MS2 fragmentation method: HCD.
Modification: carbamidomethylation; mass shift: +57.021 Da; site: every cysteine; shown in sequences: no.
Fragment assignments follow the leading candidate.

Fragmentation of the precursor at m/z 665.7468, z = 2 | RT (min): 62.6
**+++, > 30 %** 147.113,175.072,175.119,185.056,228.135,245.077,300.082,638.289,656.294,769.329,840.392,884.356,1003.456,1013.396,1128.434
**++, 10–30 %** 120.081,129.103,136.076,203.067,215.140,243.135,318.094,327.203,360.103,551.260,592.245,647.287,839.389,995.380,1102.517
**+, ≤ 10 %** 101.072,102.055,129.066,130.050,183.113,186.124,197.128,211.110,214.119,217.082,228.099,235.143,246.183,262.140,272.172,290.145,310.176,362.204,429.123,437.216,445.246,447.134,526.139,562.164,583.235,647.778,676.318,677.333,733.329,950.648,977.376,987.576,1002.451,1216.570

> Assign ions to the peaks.
y1 +R at 175.119, y2 +D at 290.145, y3 +F at 437.216, y4 +N at 551.260, y5 +S at 638.289, y6 +M at 769.329, y7 +D at 884.356, y8 +E at 1013.396, y9 +D at 1128.434, b2 +DS at 203.067, b3 +D at 318.094, b4 +E at 447.134, b5 +D at 562.164, y8-H2O at 995.380, b2-H2O at 185.056, b3-H2O at 300.082, b4-H2O at 429.123, a2 at 175.072, int. DE-CO at 217.082, int. DE at 245.077, int. DED at 360.103, imm E at 102.055, imm F at 120.081

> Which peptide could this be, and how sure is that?
DSDEDMSNFDR
Match confidence: secure
Other possibilities: none

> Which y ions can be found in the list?
y1, y2, y3, y4, y5, y6, y7, y8 and y9.

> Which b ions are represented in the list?
b2, b3, b4 and b5.

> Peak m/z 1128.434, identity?
Peak m/z 1128.434 -> y9: the last 9 residues (DEDMSNFDR), charge 1+.

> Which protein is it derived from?
Prostaglandin E synthase 3 (PTGES3, Q15185), residues 112 to 122.